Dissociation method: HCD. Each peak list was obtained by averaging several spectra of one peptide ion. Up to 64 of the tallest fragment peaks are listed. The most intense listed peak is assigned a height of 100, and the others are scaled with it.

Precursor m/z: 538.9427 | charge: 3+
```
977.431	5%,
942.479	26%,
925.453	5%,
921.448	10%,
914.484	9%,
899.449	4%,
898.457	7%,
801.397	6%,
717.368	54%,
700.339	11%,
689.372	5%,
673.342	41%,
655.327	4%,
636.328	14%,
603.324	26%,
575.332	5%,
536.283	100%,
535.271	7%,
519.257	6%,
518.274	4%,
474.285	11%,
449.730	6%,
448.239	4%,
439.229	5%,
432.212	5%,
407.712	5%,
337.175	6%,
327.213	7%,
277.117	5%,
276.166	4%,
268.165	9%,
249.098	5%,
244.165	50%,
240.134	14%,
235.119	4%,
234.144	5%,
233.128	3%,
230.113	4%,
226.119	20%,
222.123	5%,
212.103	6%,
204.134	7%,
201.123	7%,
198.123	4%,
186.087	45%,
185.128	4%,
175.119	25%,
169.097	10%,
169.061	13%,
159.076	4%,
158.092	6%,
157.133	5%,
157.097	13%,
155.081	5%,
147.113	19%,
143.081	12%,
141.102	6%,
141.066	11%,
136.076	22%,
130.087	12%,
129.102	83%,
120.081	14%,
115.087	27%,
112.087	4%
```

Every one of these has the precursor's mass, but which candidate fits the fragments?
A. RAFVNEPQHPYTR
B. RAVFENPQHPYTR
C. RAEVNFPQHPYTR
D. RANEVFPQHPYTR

Final answer: B, RAVFENPQHPYTR. Matched b and y ion counts: 13 for A, 15 for B, 12 for C and 12 for D.

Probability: 0.99
Annotated peaks: {"y1": 175.119, "y2": 276.166, "y3": 439.229, "y4": 536.283, "y5": 673.342, "y5++": 337.175, "y6": 801.397, "y7": 898.457, "y7++": 449.730, "b3": 327.213, "b4": 474.285, "b5": 603.324, "b6": 717.368, "b7++": 407.712, "b8": 942.479, "y1-NH3": 158.092, "y4-H2O": 518.274, "y4-NH3": 519.257, "y5-H2O": 655.327, "b6-NH3": 700.339, "b8-NH3": 925.453, "a5": 575.332, "a6": 689.372, "a8": 914.484, "int. PQ-CO": 198.123, "int. NP": 212.103, "int. PQ": 226.119, "int. HP": 235.119, "int. FE": 277.117, "R-NH3 immonium": 112.087, "F immonium": 120.081, "Y immonium": 136.076, "y7 M+1": 899.449}